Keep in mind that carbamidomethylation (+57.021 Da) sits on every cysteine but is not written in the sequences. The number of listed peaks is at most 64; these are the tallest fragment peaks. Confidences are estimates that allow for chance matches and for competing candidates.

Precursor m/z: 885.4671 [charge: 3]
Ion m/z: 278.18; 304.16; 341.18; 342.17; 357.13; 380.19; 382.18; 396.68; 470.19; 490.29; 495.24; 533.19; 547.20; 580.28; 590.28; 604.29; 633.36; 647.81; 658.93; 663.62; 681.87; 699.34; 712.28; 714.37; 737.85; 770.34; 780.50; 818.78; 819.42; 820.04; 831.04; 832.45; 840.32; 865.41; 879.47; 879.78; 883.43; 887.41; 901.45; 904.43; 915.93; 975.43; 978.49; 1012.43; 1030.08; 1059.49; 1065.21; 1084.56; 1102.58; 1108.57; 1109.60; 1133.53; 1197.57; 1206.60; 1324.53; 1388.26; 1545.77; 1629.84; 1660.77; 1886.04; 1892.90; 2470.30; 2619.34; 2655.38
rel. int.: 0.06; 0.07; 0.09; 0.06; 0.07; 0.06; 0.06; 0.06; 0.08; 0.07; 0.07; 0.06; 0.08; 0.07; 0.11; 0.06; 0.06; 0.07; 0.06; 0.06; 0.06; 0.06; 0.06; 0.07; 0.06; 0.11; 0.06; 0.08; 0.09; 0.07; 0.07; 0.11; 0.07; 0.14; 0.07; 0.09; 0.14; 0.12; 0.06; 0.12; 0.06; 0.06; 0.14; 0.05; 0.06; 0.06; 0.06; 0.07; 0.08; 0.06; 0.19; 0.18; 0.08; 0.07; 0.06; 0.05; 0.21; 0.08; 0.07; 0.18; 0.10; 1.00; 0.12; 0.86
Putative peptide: SPHFSDVLIIPDKPFEDLNTNKK
P(correct): 90%
Calculated mass: 2653.3752 Da | Intensity explained: 33% | Bond coverage: 6 of 22 | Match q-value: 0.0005 | Protein: Cation channel sperm-associated targeting subunit tau (C2cd6, A0A5F8MPU3) | Location: 541-563 | Organism: Mus musculus
Matched peaks: 341.18: int(PDK), 770.34: b7, 832.45: y7, 865.41: b8-H2O, 879.47: precursor-H2O+++, 879.78: precursor-NH3+++, 883.43: b8, 978.49: b9-H2O, 1108.57: y9, 1109.60: b10, 1545.77: y13, 2470.30: y21

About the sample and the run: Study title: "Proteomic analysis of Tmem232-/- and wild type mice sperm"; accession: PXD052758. Sample species: Mus musculus. Sample conditions: material: sperm from caudal epididymis; time: 8 weeks old; multiplexed genotypes: Tmem232 knockout and wild type. The peptides result from digestion with trypsin. Data acquired on timsTOF Pro. The software merged each recognised isotope cluster into one peak at charge 1.